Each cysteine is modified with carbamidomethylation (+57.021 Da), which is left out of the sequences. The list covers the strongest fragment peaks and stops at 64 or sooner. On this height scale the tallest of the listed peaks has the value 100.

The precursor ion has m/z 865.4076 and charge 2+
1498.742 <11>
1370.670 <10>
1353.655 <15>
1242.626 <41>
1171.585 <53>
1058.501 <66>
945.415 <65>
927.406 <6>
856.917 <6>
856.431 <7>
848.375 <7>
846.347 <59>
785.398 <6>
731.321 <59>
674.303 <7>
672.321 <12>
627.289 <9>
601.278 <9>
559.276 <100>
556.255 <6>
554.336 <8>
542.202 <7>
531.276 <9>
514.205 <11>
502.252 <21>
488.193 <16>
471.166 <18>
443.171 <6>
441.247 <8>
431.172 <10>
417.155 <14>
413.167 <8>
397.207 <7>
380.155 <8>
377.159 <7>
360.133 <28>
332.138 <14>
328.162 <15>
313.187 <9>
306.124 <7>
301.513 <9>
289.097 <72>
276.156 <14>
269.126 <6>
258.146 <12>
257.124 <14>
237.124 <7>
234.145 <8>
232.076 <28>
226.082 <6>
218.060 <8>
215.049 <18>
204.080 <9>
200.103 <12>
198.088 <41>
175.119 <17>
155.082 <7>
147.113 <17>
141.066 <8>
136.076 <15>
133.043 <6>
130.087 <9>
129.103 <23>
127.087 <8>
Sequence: ACGAQALLVDGDGPEEK (prob. 0.99)
Modified residues: only the fixed ones | Chemical formula: C71H116N20O28S | Calculated monoisotopic mass: 1728.7989 Da | Mass error: +1.0 ppm | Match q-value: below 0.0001 | Taxon: Streptomyces peucetius | Order not fixed by the main ion series: A1-C2, P14-E15
Fragment matches:
1498.742 <11> [y15]
1370.670 <10> [y13]
1353.655 <15> [y13-NH3]
1242.626 <41> [y12]
1171.585 <53> [y11]
1058.501 <66> [y10]
945.415 <65> [y9]
927.406 <6> [y9-H2O]
856.917 <6> [unknown]
856.431 <7> [unknown]
848.375 <7> [unknown]
846.347 <59> [y8]
785.398 <6> [b8]
731.321 <59> [y7]
674.303 <7> [y6]
672.321 <12> [b7]
627.289 <9> [unknown]
601.278 <9> [unknown]
559.276 <100> [y5]
556.255 <6> [unknown]
554.336 <8> [unknown]
542.202 <7> [b6-NH3]
531.276 <9> [unknown]
514.205 <11> [unknown]
502.252 <21> [y4]
488.193 <16> [b5]
471.166 <18> [b5-NH3]
443.171 <6> [unknown]
441.247 <8> [unknown]
431.172 <10> [unknown]
417.155 <14> [int. CGAQ]
413.167 <8> [int. GPEE]
397.207 <7> [unknown]
380.155 <8> [unknown]
377.159 <7> [unknown]
360.133 <28> [b4]
332.138 <14> [a4]
328.162 <15> [int. GAQA]
313.187 <9> [int. QAL]
306.124 <7> [unknown]
301.513 <9> [unknown]
289.097 <72> [b3]
276.156 <14> [y2]
269.126 <6> [unknown]
258.146 <12> [y2-H2O]
257.124 <14> [int. GAQ]
237.124 <7> [unknown]
234.145 <8> [unknown]
232.076 <28> [b2]
226.082 <6> [unknown]
218.060 <8> [int. CG]
215.049 <18> [unknown]
204.080 <9> [a2]
200.103 <12> [int. AQ]
198.088 <41> [unknown]
175.119 <17> [unknown]
155.082 <7> [int. GP]
147.113 <17> [y1]
141.066 <8> [unknown]
136.076 <15> [unknown]
133.043 <6> [immonium C(cam)]
130.087 <9> [y1-NH3]
129.103 <23> [y1-H2O]
127.087 <8> [int. GP-CO]

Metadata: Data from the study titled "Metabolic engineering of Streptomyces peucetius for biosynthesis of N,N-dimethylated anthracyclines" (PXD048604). Sample: Streptomyces peucetius subsp. caesius. The proteins had been digested by trypsin. Mass spectrometer Q Exactive HF, fragmentation HCD.